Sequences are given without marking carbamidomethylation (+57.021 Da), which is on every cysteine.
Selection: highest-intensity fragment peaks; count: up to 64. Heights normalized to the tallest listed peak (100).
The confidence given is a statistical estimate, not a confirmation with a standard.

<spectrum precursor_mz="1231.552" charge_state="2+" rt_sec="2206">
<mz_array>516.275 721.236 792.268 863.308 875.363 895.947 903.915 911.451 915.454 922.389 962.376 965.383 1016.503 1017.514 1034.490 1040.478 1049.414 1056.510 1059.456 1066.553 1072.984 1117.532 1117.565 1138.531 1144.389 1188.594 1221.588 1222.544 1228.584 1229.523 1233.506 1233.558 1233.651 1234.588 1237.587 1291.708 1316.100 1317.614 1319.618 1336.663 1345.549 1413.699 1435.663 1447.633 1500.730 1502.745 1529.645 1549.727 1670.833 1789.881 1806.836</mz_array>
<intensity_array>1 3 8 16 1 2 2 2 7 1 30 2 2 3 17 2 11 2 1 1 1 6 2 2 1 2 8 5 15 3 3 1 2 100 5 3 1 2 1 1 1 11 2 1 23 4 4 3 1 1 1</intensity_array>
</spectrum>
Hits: {"[+42.0106]-M[+15.9949]ESDEAAAVSPQATTPSGGTGASGPK": "90%"}
Modified residues: acetylation on the N-terminus and oxidation on M1 | Chemical formula: C99H160N28O43S | Theoretical neutral mass: 2461.0915 Da | Intensity explained: 39% | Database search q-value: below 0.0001 | Source protein: WD-40 repeat-containing protein MSI4 (MSI4, O22607) | Measured neutral mass: 2461.089 Da | Residues the ladder does not order: M1-A6, P11-Q12, P16-T20, G21-K26
What each peak is: 516.28 (y6); 721.24 (b6); 792.27 (b7); 863.31 (b8); 915.45 (y11); 962.38 (b9); 1016.50 (y12); 1017.51 (y12 isotope); 1049.41 (b10); 1188.59 (y14); 1222.54 (prec-H2O 2+); 1345.55 (b13); 1413.70 (y16); 1500.73 (y17); 1529.65 (b15-H2O); 1670.83 (y19)

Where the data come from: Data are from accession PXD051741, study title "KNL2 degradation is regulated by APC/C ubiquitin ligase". Species: Arabidopsis thaliana. The sample: extract: IgG bead affinity purification, in-gel tryptic digest. Proteolytic enzyme: trypsin. The mass spectrometer was maXis.